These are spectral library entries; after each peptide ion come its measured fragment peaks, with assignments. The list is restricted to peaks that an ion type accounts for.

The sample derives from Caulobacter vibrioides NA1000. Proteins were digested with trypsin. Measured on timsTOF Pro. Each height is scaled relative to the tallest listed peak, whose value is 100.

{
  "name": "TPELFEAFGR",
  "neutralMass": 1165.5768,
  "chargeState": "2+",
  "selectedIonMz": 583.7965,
  "mz": [199.107, 227.102, 232.140, 277.118, 300.155, 310.138, 328.149, 340.186, 348.156, 362.183, 372.193, 379.209, 390.201, 413.240, 423.225, 433.218, 441.235, 450.246, 461.241, 487.253, 519.245, 560.307, 561.279, 562.262, 570.290, 579.289, 588.302, 616.298, 709.330, 717.348, 726.357, 788.389, 821.432, 839.442, 950.474, 968.484, 1047.528, 1065.538, 1166.587],
  "int": [2.43, 7.71, 1.88, 1.66, 1.03, 4.44, 22.74, 9.10, 2.67, 2.39, 1.25, 9.10, 1.97, 5.94, 3.37, 1.70, 14.42, 28.17, 1.53, 3.43, 1.08, 2.24, 4.71, 1.13, 3.31, 50.00, 5.11, 2.34, 1.59, 2.13, 100.00, 1.05, 1.02, 63.43, 6.46, 47.24, 6.52, 82.32, 52.15],
  "annotation": ["b2", "int(PE)", "y2", "int(FE)", "a3", "b3-H2O", "b3", "int(PEL)", "int(FEA)", "y3-NH3", "int(ELF-H2O)", "y3", "int(ELF)", "a4", "b4-H2O", "y4-NH3", "b4", "y4", "int(LFEA)", "int(PELF)", "int(ELFE)", "a5", "y5-H2O", "y5-NH3", "b5-H2O", "y5", "b5", "int(PELFE)", "y6-NH3", "b6", "y6", "b7", "y7-H2O", "y7", "y8-H2O", "y8", "y9-H2O", "y9", "prec"]
}
Posterior probability: 0.99

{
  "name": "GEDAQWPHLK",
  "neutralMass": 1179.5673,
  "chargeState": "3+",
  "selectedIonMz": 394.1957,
  "mz": [260.198, 355.122, 397.260, 494.307, 680.384, 808.455],
  "int": [50.49, 58.89, 73.83, 100.00, 47.66, 52.34],
  "annotation": ["y2", "b4-H2O", "y3", "y4", "y5", "y6"]
}
Posterior probability: 0.99

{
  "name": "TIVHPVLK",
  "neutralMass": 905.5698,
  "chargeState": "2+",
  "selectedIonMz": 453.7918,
  "mz": [260.193, 310.213, 350.221, 359.267, 433.251, 447.270, 451.273, 456.316, 593.376, 647.389, 692.450],
  "int": [10.24, 15.45, 7.98, 25.00, 12.50, 18.05, 8.51, 97.07, 100.00, 7.46, 63.53],
  "annotation": ["y2", "int(PVL)", "int(IVH)", "y3", "b4-H2O", "int(IVHP)", "b4", "y4", "y5", "b6", "y6"]
}
Posterior probability: 0.99